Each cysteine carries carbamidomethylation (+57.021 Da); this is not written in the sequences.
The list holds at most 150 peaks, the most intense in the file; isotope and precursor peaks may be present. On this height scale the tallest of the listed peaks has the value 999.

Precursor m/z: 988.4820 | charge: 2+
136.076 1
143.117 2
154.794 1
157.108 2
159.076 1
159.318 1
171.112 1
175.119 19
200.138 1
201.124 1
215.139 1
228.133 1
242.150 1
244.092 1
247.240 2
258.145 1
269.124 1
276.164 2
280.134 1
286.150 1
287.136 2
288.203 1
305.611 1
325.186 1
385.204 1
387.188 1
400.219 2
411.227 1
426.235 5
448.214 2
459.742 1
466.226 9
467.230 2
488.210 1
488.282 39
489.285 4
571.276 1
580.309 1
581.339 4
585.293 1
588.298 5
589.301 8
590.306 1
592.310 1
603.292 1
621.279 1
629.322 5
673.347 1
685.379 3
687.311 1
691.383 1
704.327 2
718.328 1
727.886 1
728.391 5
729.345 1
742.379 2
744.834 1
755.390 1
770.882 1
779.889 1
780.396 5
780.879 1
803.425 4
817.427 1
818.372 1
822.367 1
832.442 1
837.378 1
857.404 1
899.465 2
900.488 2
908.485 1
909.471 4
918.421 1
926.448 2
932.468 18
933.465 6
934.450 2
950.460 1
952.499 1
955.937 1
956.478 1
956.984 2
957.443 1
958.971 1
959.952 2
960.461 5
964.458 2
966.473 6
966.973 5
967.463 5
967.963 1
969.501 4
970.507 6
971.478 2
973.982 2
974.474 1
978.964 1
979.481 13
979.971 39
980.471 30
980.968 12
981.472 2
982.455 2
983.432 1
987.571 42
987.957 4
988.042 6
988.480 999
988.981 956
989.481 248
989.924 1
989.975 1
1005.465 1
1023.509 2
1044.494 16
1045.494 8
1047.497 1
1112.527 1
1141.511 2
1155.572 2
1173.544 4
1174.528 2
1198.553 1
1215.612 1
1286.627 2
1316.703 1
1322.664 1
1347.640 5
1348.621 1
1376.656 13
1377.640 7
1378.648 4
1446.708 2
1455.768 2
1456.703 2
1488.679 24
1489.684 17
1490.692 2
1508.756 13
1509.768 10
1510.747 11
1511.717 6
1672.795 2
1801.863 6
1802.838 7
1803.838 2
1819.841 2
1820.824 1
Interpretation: RELTEVSNDEISDAIER
How sure: 99%
Could also be: none close
Modifications: none | Elemental formula: C80H134N24O34 | Calculated monoisotopic mass: 1974.9494 Da | Precursor error: +0.0 ppm | Bonds covered: 11 of 16 | Measured neutral mass: 1974.949 Da
What each peak is: {"157.108": "y1-H2O", "175.119": "y1", "201.124": "internal IS", "215.139": "internal LT", "269.124": "b2-NH3", "286.150": "b2", "287.136": "y2-NH3", "387.188": "internal ISDA", "400.219": "y3-NH3", "488.282": "y4", "489.285": "y4 isotope", "585.293": "y5-H2O", "629.322": "b5", "728.391": "b6", "744.834": "b13(2+)", "803.425": "y7", "932.468": "y8", "933.465": "y8 isotope", "979.481": "p-H2O(2+)", "979.971": "p-NH3(2+)", "980.471": "p-NH3(2+) isotope", "980.968": "p-NH3(2+) 2nd isotope", "981.472": "p-NH3(2+) 3rd isotope", "988.480": "p(2+)", "988.981": "p(2+) isotope", "989.481": "p(2+) 2nd isotope", "989.975": "p(2+) 3rd isotope", "1044.494": "b9", "1045.494": "b9 isotope", "1047.497": "y9", "1173.544": "b10", "1286.627": "b11", "1347.640": "y12", "1488.679": "b13", "1489.684": "b13 isotope", "1490.692": "b13 2nd isotope", "1672.795": "b15", "1801.863": "b16", "1802.838": "y16-NH3", "1803.838": "y16-NH3 isotope", "1819.841": "y16"}

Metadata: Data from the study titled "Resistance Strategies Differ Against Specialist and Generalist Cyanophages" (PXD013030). Digestion enzyme: trypsin. MS/MS on Q Exactive, fragmentation by HCD.